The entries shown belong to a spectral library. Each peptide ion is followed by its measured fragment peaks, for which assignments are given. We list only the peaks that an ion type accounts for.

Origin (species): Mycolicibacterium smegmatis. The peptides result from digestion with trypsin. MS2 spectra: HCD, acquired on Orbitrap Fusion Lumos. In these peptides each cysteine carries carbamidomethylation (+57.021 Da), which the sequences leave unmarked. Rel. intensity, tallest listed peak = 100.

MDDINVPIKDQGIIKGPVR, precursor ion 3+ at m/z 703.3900
175.1180	8	y1
335.2222	5	y6(2+)
362.1003	34	b3
428.2604	23	y4
447.1888	12	a4
475.1827	8	b4
475.7909	7	y9-17(2+)
556.3537	12	y5
605.8631	14	y11(2+)
621.3683	7	y17(3+)
669.4399	14	y6
688.2904	6	b6
710.9324	100	y13(2+)
817.4888	18	y15(2+)
817.9891	27	y15(2+) iso1
839.5494	10	y8
931.5445	10	y17(2+)
967.6013	9	y9
1082.6194	7	y10
1210.7212	9	y11
Est. probability: 0.99

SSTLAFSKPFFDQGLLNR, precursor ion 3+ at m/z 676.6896
175.1187	9	y1
258.1071	30	b3-18
306.1429	9	AFS internal
402.2441	12	y3
572.3489	23	y5
603.8134	27	y10(2+)
667.8586	20	y11(2+)
700.4078	30	y6
711.3771	19	y12(2+)
784.9108	32	y13(2+)
785.4117	38	y13(2+) iso1
815.4338	18	y7
820.4301	48	y14(2+)
820.9310	53	y14(2+) iso1
962.4977	12	y8
1109.5677	9	y9
1206.6213	100	y10
Est. probability: 0.99

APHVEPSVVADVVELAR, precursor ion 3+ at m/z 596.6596
175.1187	32	y1
488.2801	63	y4
534.2645	43	b5
587.3464	78	y5
686.4169	31	y6
799.4061	39	b8-18
801.4424	84	y7
817.4170	92	b8
872.4782	100	y8
916.4878	38	b9
971.5526	50	y9
Est. probability: 0.99

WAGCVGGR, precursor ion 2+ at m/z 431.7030
159.0909	69	immonium W
230.1275	32	a2
289.1607	23	y3
423.1880	20	precursor-17(2+)
548.2583	13	y5
605.2797	100	y6
676.3157	85	y7
Est. probability: 0.99

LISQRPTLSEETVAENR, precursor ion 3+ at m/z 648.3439
189.0866	2	SE-28 internal
199.1794	35	a2
217.0809	2	SE internal
227.1740	11	b2
289.1604	8	y2
314.2058	2	b3
372.1975	3	SQR internal
418.2018	8	y3
489.2392	29	y4
588.3074	15	y5
598.3641	5	b5
627.8368	3	b11(2+)
689.3538	20	y6
751.3805	4	y13(2+)
796.4622	4	b7
818.3958	12	y7
849.9200	15	y15-18(2+)
858.9255	100	y15(2+)
909.5430	6	b8
915.4662	10	y16(2+)
996.5742	3	b9
1034.4719	4	y9
1125.6237	2	b10
Est. probability: 0.99